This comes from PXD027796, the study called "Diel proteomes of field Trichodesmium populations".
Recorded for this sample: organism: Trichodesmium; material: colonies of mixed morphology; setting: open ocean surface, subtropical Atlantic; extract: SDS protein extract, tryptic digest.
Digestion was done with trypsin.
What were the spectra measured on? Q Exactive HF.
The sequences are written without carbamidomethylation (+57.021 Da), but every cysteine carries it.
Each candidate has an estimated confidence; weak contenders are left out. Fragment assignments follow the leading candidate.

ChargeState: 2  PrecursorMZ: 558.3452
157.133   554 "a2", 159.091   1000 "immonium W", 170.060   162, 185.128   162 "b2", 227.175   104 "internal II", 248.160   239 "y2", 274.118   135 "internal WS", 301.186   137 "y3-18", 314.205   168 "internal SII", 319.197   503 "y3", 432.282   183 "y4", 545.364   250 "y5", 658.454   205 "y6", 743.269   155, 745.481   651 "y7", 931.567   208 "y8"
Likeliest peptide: LAWSIIIATK
How sure: 99%
Molecular formula: C54H90N12O13 | Calculated monoisotopic mass: 1114.6750 Da | Backbone bonds with an ion: 7 of 9 | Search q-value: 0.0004 | Measured neutral mass: 1114.676 Da | Order not fixed by the main ion series: L1-A2, T9-K10